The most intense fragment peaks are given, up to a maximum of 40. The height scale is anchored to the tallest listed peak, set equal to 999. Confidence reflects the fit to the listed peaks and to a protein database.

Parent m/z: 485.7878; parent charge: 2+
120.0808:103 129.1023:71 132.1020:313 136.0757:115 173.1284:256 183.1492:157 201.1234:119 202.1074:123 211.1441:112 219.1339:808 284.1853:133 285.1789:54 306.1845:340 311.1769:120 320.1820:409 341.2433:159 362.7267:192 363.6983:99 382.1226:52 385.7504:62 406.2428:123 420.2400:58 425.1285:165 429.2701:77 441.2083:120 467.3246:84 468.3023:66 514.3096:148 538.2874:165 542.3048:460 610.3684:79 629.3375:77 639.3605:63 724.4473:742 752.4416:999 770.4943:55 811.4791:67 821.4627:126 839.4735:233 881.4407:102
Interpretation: GQRSLPISL - secure
Modified residues: none
Monoisotopic mass: 969.5607 Da
Mass error: +0.3 ppm
Matched intensity: 64%
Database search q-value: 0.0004
From protein: Integrin alpha-M (ITGAM, P11215)
Species: Homo sapiens
Precursor neutral mass: 969.561 Da
Order not fixed by the main ion series: G1-L5
Peak annotations:
m/z 132.1020: y1
m/z 183.1492: internal LP-CO
m/z 201.1234: y2-H2O
m/z 211.1441: internal LP
m/z 219.1339: y2
m/z 311.1769: b6-H2O^2+
m/z 320.1820: b6^2+
m/z 420.2400: b8^2+
m/z 429.2701: y4
m/z 514.3096: a5
m/z 542.3048: b5
m/z 639.3605: b6
m/z 724.4473: a7
m/z 752.4416: b7
m/z 811.4791: a8
m/z 821.4627: b8-H2O
m/z 839.4735: b8

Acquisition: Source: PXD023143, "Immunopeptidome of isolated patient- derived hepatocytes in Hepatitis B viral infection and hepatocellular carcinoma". organism=Homo sapiens. Experimental condition: extract: HLA-I bound peptides (immunoprecipitation). There was no protease digestion in this experiment. Run on Orbitrap Fusion Lumos, fragmented with HCD.